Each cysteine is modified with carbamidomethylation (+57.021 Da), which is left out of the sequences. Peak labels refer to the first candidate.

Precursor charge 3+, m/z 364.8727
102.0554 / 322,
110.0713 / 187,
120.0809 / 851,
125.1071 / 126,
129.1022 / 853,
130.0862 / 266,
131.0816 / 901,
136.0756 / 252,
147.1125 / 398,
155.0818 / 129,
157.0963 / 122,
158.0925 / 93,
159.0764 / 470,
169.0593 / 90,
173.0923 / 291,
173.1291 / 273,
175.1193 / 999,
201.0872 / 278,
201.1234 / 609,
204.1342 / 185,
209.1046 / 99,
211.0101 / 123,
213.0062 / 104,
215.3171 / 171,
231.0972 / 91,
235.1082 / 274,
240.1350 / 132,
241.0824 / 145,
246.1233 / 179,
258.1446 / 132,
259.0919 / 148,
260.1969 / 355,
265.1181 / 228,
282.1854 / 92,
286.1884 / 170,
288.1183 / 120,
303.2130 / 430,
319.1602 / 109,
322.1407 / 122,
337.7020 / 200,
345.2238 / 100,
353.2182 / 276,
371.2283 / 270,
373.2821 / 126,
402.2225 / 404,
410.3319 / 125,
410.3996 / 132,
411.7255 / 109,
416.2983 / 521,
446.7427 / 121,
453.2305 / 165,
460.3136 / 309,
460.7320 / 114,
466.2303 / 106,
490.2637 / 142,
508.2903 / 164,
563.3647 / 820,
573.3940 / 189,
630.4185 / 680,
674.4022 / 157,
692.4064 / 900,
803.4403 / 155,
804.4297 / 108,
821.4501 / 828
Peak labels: 175.1193 = y1 +R; 303.2130 = y2 +K; 416.2983 = y3 +L; 563.3647 = y4 +F; 282.1854 = y4 2+; 692.4064 = y5 +E; 821.4501 = y6 +E; 446.7427 = y7 2+ +A; 490.2637 = y8 2+ +S; 201.1234 = b2 +LS; 158.0925 = y1-NH3; 286.1884 = y2-NH3; 674.4022 = y5-H2O; 337.7020 = y5-H2O 2+; 803.4403 = y6-H2O; 804.4297 = y6-NH3; 402.2225 = y6-H2O 2+; 173.1291 = a2; 131.0816 = int. SA-CO; 159.0764 = int. SA; 173.0923 = int. AE-CO; 201.0872 = int. AE; 231.0972 = int. EE-CO; 241.0824 = int. EE-H2O; 259.0919 = int. EE; 288.1183 = int. SAE; 102.0554 = immonium E; 120.0809 = immonium F
Putative IDs: {"LSAEEFLKR": "99%"}
PTMs: none | Chemical formula: C49H81N13O15 | Precursor mass error: -1.1 ppm | Intensity explained: 59% | Backbone bonds with an ion: 8 of 8 | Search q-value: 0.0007 | From protein: Actin-related protein 2/3 complex subunit 4 (DPMN_120424, A0A9D4GJS2)

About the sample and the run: Organism of origin: Dreissena rostriformis bugensis. The sample: material: digestive gland. The digestion used trypsin. MS/MS acquired on Q Exactive HF-X.